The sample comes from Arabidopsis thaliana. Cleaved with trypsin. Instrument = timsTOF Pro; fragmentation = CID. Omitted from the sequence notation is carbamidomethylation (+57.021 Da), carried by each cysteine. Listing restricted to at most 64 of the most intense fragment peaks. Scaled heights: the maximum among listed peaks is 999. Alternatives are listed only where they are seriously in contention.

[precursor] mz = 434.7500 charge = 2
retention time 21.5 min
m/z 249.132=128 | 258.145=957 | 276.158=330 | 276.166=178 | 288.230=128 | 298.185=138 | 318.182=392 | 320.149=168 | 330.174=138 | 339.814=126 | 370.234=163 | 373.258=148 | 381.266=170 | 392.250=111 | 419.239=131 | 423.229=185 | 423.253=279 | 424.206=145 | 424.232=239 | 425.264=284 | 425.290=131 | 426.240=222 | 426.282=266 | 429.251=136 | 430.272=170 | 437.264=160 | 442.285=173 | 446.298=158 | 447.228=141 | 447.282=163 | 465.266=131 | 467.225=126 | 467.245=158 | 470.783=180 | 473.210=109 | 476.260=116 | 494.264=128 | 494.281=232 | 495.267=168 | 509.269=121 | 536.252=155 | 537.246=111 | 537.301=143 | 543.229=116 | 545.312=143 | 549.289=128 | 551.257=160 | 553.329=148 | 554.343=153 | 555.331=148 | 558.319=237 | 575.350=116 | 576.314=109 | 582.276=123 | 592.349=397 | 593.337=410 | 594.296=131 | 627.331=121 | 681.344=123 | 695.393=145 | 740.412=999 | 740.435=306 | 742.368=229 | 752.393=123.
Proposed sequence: KFVAFEK, probability 95%
Calculated monoisotopic mass: 867.4854 Da
Mass error: +0.0 ppm
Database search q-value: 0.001
Precursor neutral mass: 867.485 Da
Labelled peaks: y_6 (740.412) | y_2-18 (258.145) | b_5 (593.337) | int FVA (318.182) | y_2 (276.158) | parent-17^2 (426.240) | y_3 (423.229) | b_2 (276.166) | int VAFE (447.228) | b_4-17 (429.251) | y_4 (494.264) | y_4-18 (476.260) | b_5-18 (575.350) | b_5-17 (576.314)